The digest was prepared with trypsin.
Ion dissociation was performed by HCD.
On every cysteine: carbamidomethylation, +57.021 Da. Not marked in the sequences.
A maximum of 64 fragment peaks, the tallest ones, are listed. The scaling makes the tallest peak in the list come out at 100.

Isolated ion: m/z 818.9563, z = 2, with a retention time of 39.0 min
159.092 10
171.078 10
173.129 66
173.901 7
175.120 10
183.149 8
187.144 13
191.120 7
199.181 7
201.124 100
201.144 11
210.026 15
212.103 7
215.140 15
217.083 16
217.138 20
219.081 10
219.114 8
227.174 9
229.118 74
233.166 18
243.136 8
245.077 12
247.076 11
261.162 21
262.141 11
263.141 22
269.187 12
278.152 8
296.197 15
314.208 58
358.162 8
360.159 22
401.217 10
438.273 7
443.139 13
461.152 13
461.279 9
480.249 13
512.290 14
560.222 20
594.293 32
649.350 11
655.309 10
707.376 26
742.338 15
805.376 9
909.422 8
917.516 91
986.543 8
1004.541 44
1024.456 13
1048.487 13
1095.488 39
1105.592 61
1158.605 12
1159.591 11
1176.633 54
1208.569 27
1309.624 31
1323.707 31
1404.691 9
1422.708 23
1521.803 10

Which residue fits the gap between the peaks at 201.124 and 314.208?
Gap: 113.084 | Match: leucine or isoleucine (L/I) | Residue mass: 113.084

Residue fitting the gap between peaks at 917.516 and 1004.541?
Between the peaks lies a gap of 87.025, matching serine (S), for which the residue mass is 87.032.

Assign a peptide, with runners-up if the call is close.
* SLLFATSPIINTTMK (99%)

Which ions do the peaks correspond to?
201.124 = b2, 917.516 = y8, 173.129 = a2, 1105.592 = y10, 314.208 = b3, 1176.633 = y11, 1004.541 = y9, 594.293 = y5, 1323.707 = y12, 707.376 = y6, 261.162 = internal LF, 233.166 = internal LF-CO, 296.197 = b3-H2O, 480.249 = y4, 227.174 = internal LL, 461.279 = b4, 986.543 = y9-H2O, 278.152 = y2, 219.114 = internal FA, 191.120 = internal FA-CO, 199.181 = internal LL-CO, 438.273 = internal PIIN